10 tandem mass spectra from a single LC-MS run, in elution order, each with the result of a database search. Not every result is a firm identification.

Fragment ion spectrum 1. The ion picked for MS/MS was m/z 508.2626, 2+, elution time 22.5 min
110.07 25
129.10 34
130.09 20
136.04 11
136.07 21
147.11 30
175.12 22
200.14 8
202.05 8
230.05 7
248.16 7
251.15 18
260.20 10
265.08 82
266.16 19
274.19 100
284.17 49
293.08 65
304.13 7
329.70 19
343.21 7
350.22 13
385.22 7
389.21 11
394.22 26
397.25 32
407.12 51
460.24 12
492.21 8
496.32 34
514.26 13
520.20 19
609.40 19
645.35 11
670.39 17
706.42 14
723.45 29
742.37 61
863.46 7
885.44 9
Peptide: M[+31.9898]ENIVLHK (prob. 90%)
Ion assignments:
110.07 → imm. H
129.10 → y1-H2O
130.09 → y1-NH3
136.04 → a1
147.11 → y1
251.15 → int. LH
265.08 → a2
266.16 → y2-H2O
284.17 → y2
293.08 → b2
350.22 → int. VLH
397.25 → y3
407.12 → b3
492.21 → a4
496.32 → y4
520.20 → b4
609.40 → y5
706.42 → y6-NH3
723.45 → y6

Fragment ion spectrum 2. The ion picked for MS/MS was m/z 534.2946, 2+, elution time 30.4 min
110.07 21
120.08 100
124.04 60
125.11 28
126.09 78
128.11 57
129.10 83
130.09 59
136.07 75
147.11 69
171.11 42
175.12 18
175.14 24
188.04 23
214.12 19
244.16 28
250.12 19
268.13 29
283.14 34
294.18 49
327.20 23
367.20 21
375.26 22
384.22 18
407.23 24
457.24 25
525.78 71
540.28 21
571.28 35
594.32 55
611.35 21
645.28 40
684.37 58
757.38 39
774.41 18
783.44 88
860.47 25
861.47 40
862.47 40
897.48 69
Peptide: [+42.0106]-KNVINYFK (prob. 90%)
Ion assignments:
120.08 → imm. F
129.10 → y1-H2O
130.09 → y1-NH3
136.07 → imm. Y
147.11 → y1
171.11 → b1
214.12 → int. NV
268.13 → b2-NH3
294.18 → y2
327.20 → int. NVI
367.20 → b3-NH3
384.22 → b3
457.24 → y3
525.78 → precursor-NH3^2
571.28 → y4
594.32 → b5-NH3
611.35 → b5
684.37 → y5
757.38 → b6-NH3
774.41 → b6
783.44 → y6
897.48 → y7

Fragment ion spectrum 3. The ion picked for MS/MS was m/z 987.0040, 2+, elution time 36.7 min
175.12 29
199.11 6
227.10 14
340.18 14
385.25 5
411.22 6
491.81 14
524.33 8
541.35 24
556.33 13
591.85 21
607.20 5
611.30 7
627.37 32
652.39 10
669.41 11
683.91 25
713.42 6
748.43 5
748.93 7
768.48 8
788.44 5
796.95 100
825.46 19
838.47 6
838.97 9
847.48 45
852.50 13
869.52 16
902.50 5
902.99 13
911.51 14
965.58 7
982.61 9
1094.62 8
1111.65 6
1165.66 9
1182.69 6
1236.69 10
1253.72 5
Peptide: C[+47.9847]QTPELAAEITVQPIRR (prob. 90%)
Ion assignments:
175.12 → y1
199.11 → int. TP
227.10 → int. PE
340.18 → int. PEL
411.22 → int. PELA
491.81 → y8^2
524.33 → y4-NH3
541.35 → y4
556.33 → y9^2
591.85 → y10^2
607.20 → b5
611.30 → int. PELAAE
627.37 → y11^2
652.39 → y5-NH3
669.41 → y5
683.91 → y12^2
748.43 → y13^2
748.93 → y13^2 M+1
768.48 → y6
788.44 → y14-NH3^2
796.95 → y14^2
838.47 → y15-H2O^2
838.97 → y15-NH3^2
847.48 → y15^2
852.50 → y7-NH3
869.52 → y7
902.50 → y16-H2O^2
902.99 → y16-NH3^2
911.51 → y16^2
965.58 → y8-NH3
982.61 → y8
1094.62 → y9-NH3
1111.65 → y9
1165.66 → y10-NH3
1182.69 → y10
1236.69 → y11-NH3
1253.72 → y11

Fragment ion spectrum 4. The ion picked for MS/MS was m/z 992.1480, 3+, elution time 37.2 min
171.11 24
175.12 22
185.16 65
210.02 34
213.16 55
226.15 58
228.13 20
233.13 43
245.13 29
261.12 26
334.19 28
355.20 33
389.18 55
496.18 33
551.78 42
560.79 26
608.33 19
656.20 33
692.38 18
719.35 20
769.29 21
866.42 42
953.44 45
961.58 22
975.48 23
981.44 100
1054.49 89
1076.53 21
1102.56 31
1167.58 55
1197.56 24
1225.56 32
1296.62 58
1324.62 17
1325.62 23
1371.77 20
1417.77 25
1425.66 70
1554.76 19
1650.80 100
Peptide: VLIC[+57.0215]HGADDPFVPKEEITSFQQEMR[+28.0313] (prob. 75%)
Ion assignments:
185.16 → a2
213.16 → b2
226.15 → int. PK
245.13 → int. PF
334.19 → y2
355.20 → int. PKE
719.35 → y5
866.42 → b8
953.44 → y7
981.44 → b9
1054.49 → y8
1167.58 → y9
1197.56 → a11
1225.56 → b11
1296.62 → y10
1324.62 → b12
1325.62 → b12 M+1
1425.66 → y11
1650.80 → y13

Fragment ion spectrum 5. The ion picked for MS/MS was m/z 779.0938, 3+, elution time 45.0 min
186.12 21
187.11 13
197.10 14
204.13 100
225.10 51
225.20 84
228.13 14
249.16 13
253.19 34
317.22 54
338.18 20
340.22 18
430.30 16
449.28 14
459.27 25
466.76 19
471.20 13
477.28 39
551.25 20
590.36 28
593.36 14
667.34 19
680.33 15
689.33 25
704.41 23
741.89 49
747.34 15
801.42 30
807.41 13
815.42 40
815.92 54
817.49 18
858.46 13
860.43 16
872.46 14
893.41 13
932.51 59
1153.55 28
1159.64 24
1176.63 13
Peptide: [+26.0157]-ILSHINLDVQHGEFIYIIGK (prob. 90%)
Ion assignments:
186.12 → y2-H2O
187.11 → y2-NH3
197.10 → int. SH-CO
204.13 → y2
225.10 → int. SH
225.20 → a2
228.13 → int. IN
253.19 → b2
317.22 → y3
338.18 → int. LSH
340.22 → b3
430.30 → y4
449.28 → a4
459.27 → b4-H2O
466.76 → b8^2
471.20 → int. HGEF
477.28 → b4
590.36 → b5
593.36 → y5
704.41 → b6
741.89 → b13^2
815.42 → b14^2
815.92 → b14^2 M+1
817.49 → b7
932.51 → b8
1159.64 → b10
1176.63 → y10

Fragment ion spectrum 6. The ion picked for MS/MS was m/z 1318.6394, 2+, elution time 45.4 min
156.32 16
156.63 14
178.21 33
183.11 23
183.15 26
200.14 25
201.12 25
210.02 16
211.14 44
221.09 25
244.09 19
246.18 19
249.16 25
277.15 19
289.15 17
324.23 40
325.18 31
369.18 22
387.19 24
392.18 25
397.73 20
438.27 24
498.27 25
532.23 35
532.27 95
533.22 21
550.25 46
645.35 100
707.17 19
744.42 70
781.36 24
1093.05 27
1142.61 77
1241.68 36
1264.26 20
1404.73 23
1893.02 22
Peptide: YGEN[+0.9840]LYLGSFSYVGQNVVLGDNVK (prob. 90%)
Ion assignments:
221.09 → b2
246.18 → y2
392.18 → int. N[+0.9840]LY
532.27 → y5
645.35 → y6
744.42 → y7
1142.61 → y11
1241.68 → y12
1404.73 → y13

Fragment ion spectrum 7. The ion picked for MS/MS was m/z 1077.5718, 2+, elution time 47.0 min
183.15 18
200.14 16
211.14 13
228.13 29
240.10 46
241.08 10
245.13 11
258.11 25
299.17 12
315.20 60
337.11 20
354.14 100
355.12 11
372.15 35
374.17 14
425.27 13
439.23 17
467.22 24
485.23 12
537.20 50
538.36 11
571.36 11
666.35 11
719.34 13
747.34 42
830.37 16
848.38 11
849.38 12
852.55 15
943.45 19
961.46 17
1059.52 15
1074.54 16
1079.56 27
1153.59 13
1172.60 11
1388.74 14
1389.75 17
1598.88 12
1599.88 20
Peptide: EQNLAPLPFEM[+31.9898]PLTLIPAK (prob. 40%)
Ion assignments:
183.15 → int. PL-CO
200.14 → y2-H2O
211.14 → int. PL
228.13 → int. NL
240.10 → b2-H2O
241.08 → b2-NH3
245.13 → int. PF
258.11 → b2
299.17 → int. NLA
315.20 → y3
354.14 → b3-H2O
355.12 → b3-NH3
372.15 → b3
374.17 → int. PFE
425.27 → int. PLTL
467.22 → b4-H2O
485.23 → b4
537.20 → int. PFEM[+31.9898]
538.36 → int. PLTLI
747.34 → int. PLPFEM[+31.9898]
852.55 → y8
1388.74 → y12
1389.75 → y12 M+1
1598.88 → y14
1599.88 → y14 M+1

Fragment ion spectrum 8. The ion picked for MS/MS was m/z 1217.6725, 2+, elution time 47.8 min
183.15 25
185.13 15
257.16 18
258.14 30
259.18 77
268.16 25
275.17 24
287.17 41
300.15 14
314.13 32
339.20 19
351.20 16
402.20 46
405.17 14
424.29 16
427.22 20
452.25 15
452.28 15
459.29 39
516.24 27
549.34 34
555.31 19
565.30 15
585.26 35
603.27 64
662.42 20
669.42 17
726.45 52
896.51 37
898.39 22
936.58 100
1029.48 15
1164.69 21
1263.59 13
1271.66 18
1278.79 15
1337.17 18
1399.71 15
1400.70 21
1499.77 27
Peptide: [+26.0157]-IFDNSPSEIKLEVPIGPIAIQK (prob. 90%)
Ion assignments:
185.13 → int. IA
257.16 → y2-H2O
258.14 → y2-NH3
259.18 → a2
268.16 → int. PIG
275.17 → y2
287.17 → b2
314.13 → int. PSE
339.20 → int. GPIA
402.20 → b3
427.22 → int. PSEI
459.29 → y4
516.24 → b4
549.34 → int. PIGPIA
555.31 → int. PSEIK
585.26 → b5-H2O
603.27 → b5
669.42 → y6
726.45 → y7
898.39 → b8-H2O
936.58 → y9
1029.48 → b9
1164.69 → y11
1399.71 → b12

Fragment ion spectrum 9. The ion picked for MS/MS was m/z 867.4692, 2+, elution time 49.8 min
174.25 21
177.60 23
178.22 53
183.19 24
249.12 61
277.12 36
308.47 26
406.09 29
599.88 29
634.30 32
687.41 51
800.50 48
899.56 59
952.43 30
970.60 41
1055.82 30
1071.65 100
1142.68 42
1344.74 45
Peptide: EFLDSATAVILSAAAAR[+28.0313] (prob. 80%)
Ion assignments:
249.12 → a2
277.12 → b2
687.41 → y7
800.50 → y8
899.56 → y9
970.60 → y10
1071.65 → y11
1142.68 → y12
1344.74 → y14

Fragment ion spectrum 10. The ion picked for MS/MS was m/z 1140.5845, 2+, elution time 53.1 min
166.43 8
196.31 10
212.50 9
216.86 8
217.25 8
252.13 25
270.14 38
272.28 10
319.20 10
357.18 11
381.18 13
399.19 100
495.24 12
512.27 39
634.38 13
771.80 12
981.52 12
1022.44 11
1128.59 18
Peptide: [+42.0106]-INELLANNEVFAFETTLATK (prob. 40%)
Ion assignments:
252.13 → b2-H2O
270.14 → b2
319.20 → y3
357.18 → int. NEL
381.18 → b3-H2O
399.19 → b3
495.24 → b4-NH3
512.27 → b4
634.38 → y6
981.52 → y9
1128.59 → y10

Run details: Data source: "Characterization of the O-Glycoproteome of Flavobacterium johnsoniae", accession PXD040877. The sample derives from Flavobacterium johnsoniae UW101. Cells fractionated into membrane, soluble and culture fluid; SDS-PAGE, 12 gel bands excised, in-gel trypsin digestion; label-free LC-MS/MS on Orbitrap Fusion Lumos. The sample: strain: UW101; material: soluble fraction; extract: SDS-PAGE gel bands, trypsin digest. Digestion of the proteins employed trypsin. Instrument: Orbitrap Fusion Lumos.